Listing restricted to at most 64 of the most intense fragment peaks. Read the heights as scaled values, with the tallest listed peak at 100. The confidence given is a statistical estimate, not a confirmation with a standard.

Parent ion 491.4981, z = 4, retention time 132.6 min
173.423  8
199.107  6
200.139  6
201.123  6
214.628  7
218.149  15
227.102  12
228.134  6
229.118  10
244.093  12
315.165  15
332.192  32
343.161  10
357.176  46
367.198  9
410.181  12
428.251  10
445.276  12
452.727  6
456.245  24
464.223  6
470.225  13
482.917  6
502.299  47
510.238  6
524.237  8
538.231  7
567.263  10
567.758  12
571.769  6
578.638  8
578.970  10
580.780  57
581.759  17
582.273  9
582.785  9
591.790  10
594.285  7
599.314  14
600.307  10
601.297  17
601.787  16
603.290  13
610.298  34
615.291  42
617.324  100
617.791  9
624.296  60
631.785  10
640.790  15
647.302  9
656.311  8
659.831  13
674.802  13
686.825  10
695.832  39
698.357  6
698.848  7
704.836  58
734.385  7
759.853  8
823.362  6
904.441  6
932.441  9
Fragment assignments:
* 218.149 = y(2) +AK
* 332.192 = y(3) +N
* 445.276 = y(4) +L
* 502.299 = y(5) +G
* 617.324 = y(6) +D
* 656.311 = y(12)^2
* 704.836 = y(13)^2 +P
* 229.118 = b(2) +ID
* 357.176 = b(3) +Q
* 456.245 = b(4) +V
* 932.441 = b(8)
* 200.139 = y(2)-18
* 315.165 = y(3)-17
* 428.251 = y(4)-17
* 214.628 = y(4)-17^2
* 599.314 = y(6)-18
* 647.302 = y(12)-18^2
* 695.832 = y(13)-18^2
* 201.123 = a(2)
* 904.441 = a(8)
* 228.134 = internal QV
* 244.093 = internal DQ
* 343.161 = internal DQV
Rank 1: IDQVVPEIIDSVDGLNAK plus a calcium ion in place of two protons (+37.947 Da), site not determined
Posterior probability: 0.90
From protein: Aldehyde-alcohol dehydrogenase (adhE, A0A3E2V859); Location: 5-22

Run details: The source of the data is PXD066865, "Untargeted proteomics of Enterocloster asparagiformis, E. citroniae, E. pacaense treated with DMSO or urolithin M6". Recorded for this sample: material: cell lysate; treatment: vehicle (DMSO); time: 4 h. The digest was prepared with trypsin. The instrument was Orbitrap Fusion.